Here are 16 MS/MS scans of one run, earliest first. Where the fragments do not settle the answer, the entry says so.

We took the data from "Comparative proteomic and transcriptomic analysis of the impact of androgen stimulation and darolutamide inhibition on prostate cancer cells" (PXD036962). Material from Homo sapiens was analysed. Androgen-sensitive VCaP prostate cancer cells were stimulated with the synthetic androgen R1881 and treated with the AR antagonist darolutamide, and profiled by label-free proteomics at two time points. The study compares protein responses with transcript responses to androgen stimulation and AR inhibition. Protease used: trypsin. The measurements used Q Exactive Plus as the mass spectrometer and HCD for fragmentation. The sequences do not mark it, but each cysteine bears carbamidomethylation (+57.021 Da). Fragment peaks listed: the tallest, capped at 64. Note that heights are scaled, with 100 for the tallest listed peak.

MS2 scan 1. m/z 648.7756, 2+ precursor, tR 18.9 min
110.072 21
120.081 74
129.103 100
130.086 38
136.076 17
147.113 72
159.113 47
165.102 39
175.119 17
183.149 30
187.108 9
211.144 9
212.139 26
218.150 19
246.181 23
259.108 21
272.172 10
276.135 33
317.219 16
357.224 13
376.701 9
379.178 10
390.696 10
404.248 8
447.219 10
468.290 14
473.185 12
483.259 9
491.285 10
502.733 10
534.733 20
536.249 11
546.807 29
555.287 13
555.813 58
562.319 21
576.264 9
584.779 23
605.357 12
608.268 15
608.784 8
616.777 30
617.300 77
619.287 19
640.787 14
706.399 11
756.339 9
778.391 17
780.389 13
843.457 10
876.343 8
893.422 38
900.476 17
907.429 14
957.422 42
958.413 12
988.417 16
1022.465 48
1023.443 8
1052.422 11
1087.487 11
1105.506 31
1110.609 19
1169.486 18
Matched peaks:
110.072 imm. H
120.081 imm. F
175.119 y1
259.108 b2-NH3
276.135 b2
357.224 y3-CH4SO
536.249 y4
616.777 parent-CH4SO++
619.287 y5-CH4SO
876.343 b7
957.422 y8-CH4SO
Ranked matches:
1) FQSNHM[Oxidation]DM[Oxidation]VR	probable
Monoisotopic mass: 1295.5387 Da
Error: -1.6 ppm
Cleavages seen: 4 of 9
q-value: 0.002
Looks chimeric with: KM[Oxidation]DETDASSAVK [z=2] - y1 147.113, y2 246.181, y3 317.219, y4 404.248, y5 491.285, y6 562.319, y8 778.391, y10 1022.465, b10 1052.422

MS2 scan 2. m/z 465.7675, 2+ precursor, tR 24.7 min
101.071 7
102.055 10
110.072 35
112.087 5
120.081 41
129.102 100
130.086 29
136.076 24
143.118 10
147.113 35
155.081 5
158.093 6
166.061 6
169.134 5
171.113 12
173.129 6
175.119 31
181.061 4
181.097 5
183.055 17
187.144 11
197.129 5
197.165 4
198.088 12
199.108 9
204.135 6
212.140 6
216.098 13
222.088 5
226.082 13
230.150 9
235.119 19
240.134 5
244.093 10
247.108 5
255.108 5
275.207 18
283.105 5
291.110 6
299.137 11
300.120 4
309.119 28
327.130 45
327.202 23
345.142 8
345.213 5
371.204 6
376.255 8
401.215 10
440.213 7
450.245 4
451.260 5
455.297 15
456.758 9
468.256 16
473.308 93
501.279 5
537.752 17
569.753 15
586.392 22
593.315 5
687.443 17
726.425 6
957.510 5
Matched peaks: no assignments
Ranked matches: unidentified

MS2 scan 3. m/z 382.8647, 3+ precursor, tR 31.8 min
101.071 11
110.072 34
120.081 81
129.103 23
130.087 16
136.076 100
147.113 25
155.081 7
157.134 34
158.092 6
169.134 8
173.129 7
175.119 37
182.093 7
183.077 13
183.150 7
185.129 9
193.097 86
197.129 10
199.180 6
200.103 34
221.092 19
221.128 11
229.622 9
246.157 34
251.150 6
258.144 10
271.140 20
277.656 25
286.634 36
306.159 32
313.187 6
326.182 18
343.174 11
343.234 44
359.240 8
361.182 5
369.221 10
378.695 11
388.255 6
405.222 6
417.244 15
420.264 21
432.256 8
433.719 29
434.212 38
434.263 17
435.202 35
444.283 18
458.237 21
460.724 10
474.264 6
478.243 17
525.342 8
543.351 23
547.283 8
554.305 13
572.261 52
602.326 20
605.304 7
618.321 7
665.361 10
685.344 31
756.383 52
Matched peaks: no assignments
Ranked matches: not identified

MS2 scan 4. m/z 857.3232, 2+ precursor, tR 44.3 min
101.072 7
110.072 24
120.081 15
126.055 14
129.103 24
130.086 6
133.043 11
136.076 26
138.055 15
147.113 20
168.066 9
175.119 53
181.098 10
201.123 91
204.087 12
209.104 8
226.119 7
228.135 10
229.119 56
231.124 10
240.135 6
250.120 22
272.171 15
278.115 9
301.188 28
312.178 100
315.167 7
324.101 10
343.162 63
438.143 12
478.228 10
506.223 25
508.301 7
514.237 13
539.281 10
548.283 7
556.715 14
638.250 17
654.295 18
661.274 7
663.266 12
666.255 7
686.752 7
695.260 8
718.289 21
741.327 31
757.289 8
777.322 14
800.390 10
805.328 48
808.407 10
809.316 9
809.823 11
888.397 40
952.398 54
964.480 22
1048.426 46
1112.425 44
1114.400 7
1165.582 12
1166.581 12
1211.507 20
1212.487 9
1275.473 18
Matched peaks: no assignments
Ranked matches: unidentified

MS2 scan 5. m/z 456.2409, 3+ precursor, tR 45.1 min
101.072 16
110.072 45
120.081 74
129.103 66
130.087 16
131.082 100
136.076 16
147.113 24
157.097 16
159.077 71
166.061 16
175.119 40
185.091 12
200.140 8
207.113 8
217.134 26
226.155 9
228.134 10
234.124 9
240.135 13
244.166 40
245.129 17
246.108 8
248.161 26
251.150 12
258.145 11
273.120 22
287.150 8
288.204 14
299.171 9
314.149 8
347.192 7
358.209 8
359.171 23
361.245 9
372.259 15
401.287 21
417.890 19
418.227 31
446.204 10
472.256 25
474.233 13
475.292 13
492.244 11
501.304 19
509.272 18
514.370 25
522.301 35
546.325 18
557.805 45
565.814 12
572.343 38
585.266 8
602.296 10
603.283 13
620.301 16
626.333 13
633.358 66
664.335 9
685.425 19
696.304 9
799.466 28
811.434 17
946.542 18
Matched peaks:
120.081 imm. F
129.103 y1-H2O
130.087 y1-NH3
147.113 y1
602.296 b10-NH3++
946.542 b8
Ranked matches:
1) KTVEELFVNCK	unlikely
2) KSFEMVLDEIR	unlikely

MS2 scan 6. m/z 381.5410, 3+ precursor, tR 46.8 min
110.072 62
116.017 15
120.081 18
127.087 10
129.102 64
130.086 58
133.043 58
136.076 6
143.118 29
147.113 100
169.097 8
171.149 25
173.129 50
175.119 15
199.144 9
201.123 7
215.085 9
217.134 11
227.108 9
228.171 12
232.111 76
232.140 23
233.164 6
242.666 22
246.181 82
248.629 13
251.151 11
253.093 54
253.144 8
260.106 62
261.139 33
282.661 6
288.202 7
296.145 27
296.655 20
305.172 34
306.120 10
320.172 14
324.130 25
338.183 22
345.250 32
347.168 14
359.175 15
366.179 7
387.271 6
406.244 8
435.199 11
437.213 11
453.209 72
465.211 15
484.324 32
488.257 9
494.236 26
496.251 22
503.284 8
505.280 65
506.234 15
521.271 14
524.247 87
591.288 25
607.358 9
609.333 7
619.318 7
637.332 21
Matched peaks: no assignments
Ranked matches: unidentified

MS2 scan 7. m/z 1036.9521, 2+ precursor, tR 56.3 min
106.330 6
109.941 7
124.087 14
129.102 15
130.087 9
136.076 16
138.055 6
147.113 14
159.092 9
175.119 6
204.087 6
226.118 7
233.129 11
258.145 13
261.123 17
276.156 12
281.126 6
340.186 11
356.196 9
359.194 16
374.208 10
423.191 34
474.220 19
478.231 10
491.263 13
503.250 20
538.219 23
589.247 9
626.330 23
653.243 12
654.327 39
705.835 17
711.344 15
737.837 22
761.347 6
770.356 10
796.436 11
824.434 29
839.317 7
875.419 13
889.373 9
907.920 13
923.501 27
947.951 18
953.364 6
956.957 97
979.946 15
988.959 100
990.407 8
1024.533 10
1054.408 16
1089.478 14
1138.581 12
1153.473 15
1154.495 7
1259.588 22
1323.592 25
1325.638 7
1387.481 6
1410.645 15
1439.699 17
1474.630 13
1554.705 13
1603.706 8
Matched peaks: no assignments
Ranked matches: no peptide assigned

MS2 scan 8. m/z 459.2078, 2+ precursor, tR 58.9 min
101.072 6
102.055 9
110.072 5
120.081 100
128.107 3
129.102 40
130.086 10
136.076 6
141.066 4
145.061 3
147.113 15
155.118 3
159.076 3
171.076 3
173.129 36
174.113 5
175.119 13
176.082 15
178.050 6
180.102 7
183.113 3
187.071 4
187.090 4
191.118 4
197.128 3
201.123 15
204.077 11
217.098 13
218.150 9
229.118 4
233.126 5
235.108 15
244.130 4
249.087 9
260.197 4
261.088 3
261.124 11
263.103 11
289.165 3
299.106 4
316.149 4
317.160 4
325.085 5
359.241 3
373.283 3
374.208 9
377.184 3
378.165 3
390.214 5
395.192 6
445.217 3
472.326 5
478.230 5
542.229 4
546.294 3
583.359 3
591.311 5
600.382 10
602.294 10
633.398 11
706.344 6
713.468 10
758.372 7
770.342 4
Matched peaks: no assignments
Ranked matches: no peptide assigned

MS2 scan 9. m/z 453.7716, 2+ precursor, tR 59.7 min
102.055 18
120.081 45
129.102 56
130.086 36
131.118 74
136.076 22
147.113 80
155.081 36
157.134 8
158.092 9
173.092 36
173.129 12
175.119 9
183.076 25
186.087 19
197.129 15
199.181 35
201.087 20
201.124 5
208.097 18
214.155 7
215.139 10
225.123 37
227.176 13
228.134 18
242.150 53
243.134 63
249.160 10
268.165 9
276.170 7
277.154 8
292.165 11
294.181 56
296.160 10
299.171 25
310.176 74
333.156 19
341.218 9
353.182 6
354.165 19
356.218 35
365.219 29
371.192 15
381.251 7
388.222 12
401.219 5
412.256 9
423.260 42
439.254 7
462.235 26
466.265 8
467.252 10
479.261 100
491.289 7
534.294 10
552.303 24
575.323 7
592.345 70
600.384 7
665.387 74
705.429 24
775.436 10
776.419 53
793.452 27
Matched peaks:
102.055 imm. E
129.102 y1-H2O
130.086 y1-NH3
136.076 imm. Y
147.113 y1
214.155 a2
225.123 b2-NH3
242.150 b2
292.165 y2-H2O
310.176 y2
353.182 int(QLE-H2O)
356.218 int(LEL)
371.192 int(QLE)
388.222 y6-H2O++
423.260 y3
466.265 b4-H2O
467.252 b4-NH3
534.294 y4-H2O
552.303 y4
665.387 y5
775.436 y6-H2O
776.419 y6-NH3
793.452 y6
Ranked matches:
1) LQLELYK	confident
Monoisotopic mass: 905.5222 Da
Error: +7.1 ppm
Cleavages seen: 6 of 6
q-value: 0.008

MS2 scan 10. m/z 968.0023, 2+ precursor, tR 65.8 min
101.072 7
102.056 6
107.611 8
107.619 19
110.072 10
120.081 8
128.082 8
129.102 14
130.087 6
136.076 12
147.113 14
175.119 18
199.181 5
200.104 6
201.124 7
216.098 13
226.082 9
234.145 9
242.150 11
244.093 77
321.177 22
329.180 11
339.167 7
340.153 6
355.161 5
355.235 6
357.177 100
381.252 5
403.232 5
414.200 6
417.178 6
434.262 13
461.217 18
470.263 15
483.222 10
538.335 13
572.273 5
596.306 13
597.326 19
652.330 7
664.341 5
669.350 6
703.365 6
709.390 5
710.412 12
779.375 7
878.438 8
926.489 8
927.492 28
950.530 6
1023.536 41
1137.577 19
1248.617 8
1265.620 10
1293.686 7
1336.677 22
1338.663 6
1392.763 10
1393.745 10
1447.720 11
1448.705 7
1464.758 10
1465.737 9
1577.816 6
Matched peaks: no assignments
Ranked matches: not identified

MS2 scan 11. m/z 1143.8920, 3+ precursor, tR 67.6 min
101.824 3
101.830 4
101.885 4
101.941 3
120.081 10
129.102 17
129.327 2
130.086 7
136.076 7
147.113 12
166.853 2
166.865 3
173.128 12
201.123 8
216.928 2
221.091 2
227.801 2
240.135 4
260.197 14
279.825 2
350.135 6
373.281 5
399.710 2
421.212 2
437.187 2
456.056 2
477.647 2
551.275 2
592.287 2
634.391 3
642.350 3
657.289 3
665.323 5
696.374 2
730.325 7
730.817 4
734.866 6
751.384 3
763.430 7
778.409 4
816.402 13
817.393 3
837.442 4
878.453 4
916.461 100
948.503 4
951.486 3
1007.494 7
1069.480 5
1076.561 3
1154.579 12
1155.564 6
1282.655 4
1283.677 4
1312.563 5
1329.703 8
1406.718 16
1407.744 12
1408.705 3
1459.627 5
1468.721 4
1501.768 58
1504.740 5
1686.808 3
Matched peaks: no assignments
Ranked matches: unidentified

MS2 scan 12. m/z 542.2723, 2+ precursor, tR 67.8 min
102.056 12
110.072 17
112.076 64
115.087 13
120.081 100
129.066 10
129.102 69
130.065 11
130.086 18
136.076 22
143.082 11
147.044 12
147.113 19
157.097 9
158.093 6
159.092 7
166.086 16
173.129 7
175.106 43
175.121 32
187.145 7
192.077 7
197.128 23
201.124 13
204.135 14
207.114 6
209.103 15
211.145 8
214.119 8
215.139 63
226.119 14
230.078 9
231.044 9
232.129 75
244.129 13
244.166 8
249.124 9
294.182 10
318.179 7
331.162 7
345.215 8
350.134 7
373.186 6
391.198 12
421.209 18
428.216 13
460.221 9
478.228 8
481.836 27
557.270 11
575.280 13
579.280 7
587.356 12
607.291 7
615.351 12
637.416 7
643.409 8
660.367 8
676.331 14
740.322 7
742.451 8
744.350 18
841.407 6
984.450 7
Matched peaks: no assignments
Ranked matches: no reliable match

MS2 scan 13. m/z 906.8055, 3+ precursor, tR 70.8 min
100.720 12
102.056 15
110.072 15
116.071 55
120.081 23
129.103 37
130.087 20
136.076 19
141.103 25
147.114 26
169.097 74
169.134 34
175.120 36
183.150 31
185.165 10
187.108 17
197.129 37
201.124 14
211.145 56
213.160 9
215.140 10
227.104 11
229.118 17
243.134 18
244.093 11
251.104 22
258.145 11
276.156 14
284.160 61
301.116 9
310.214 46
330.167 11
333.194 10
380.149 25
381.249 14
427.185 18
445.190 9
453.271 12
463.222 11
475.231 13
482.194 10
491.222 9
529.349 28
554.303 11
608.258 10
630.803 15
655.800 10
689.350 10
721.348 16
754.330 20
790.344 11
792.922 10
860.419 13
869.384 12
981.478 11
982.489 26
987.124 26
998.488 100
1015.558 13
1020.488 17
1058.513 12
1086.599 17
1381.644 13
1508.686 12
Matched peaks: no assignments
Ranked matches: none found

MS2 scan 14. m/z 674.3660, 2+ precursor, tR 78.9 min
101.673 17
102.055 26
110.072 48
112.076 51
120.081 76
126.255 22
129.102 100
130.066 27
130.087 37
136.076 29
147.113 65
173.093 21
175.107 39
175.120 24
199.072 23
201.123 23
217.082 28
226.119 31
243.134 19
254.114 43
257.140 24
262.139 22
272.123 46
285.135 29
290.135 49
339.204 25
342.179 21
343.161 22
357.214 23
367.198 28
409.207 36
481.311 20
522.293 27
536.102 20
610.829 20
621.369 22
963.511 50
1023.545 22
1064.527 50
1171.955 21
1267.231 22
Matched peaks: no assignments
Ranked matches: no peptide assigned

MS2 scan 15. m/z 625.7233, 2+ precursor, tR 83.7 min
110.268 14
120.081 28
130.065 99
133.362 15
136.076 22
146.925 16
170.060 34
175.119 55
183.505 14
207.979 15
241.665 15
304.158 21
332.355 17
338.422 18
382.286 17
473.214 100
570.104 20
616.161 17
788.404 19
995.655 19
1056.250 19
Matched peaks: no assignments
Ranked matches: no confident match

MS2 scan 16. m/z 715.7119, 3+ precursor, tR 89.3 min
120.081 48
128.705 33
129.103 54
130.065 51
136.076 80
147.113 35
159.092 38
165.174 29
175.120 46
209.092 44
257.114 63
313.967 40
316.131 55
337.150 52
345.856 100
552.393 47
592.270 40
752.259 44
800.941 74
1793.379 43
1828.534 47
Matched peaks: no assignments
Ranked matches: unassigned